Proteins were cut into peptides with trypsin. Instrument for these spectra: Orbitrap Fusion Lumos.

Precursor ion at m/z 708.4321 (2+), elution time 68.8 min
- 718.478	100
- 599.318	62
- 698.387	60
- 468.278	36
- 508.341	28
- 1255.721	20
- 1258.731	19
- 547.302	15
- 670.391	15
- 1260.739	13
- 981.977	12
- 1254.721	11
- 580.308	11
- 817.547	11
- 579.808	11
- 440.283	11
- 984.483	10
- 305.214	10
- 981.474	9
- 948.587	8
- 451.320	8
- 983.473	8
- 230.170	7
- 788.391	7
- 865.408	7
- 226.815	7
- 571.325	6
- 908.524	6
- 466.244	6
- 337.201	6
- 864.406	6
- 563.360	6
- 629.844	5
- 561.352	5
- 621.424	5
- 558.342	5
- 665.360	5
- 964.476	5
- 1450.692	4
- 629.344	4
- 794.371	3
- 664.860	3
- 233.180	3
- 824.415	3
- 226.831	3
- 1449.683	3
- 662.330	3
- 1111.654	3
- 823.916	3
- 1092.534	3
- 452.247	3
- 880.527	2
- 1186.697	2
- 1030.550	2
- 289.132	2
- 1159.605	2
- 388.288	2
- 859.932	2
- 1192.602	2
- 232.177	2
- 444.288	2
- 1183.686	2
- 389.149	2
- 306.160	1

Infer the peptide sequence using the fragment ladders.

The neutral mass calculated from the precursor m/z 708.4321 and charge 2+ is 1414.850 Da.

y-ion series, C-terminus onward, starting at 19.018 (water plus a proton):
y1 451.320: +432.302 = K(+304.21)
y2 508.341: +57.021 = G
y3 621.424: +113.083 = L/I
y4 718.478: +97.054 = P
y5 817.547: +99.069 = V
y6 948.587: +131.040 = M
MH+ - last y ion: 467.27 = Y with the terminal +304.21

b ladder as read from the N-terminus, with a proton (1.007) as the base:
b1 468.278: +467.271 = Y with the terminal +304.21
b2 599.318: +131.040 = M
b3 698.387: +99.069 = V
b5 908.524: +210.137 = maybe L/I + P; order not shown
The whole peptide (MH+ - H2O) lies 489.32 above the last b ion, matching maybe G + K(+304.21); order not shown

Spectrum assigned to (tmtpro)-YMVPIGK(tmtpro) (calc. 1414.850 Da). These steps cannot tell L from I.

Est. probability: 0.99
Assignments:
ion	m/z
cleaved tag	305.214
a1	440.283
y1	451.320
b1	468.278
y2	508.341
a2	571.325
b2	599.318
y3	621.424
a3	670.391
b3	698.387
y4	718.478
y5	817.547
a5	880.527
b5	908.524
y6	948.587
Apparently also in the isolation window: (tmtpro)-RPDEEVQVAMDAAVMR [z=3] - y2 306.160, y5 547.302, y6 662.330, y8 864.406, b6 1030.550